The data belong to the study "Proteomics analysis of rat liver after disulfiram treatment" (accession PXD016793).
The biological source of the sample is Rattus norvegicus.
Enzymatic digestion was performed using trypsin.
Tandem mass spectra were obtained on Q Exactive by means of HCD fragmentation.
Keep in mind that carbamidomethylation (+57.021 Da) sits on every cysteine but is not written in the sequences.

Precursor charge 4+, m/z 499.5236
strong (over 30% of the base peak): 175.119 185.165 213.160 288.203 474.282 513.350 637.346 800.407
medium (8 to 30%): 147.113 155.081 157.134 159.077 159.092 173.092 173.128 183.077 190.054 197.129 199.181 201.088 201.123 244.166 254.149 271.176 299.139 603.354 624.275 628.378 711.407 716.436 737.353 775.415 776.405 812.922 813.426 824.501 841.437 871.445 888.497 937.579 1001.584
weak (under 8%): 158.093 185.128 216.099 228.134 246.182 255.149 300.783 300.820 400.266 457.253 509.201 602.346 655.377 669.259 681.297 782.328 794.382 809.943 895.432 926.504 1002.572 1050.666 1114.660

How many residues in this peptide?
Peptide length = 18 residues.

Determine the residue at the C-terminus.
Lysine (K)

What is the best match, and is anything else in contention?
IVTGGSDNHLILM(ox)DLRPK
Estimated confidence: 0.99

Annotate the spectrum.
147.113: y1+, 185.165: a2+, 213.160: b2+, 216.099: TGG internal, 244.166: y2+, 400.266: y3+, 513.350: y4+, 628.378: y5+, 775.415: y6+, 812.922: y14++, 813.426: y14++ iso1, 824.501: y7-CH4SO+, 841.437: y15++, 888.497: y7+, 937.579: y8-CH4SO+, 1001.584: y8+, 1050.666: y9-CH4SO+, 1114.660: y9+

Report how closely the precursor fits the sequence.
A theoretical m/z of 499.5228 puts the error at +1.7 ppm.

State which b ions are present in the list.
b2.

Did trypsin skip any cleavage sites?
The peptide contains none.

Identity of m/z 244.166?
Ion: y2+. m/z: 244.166. Corresponds to the last 2 residues (PK), charge 1+.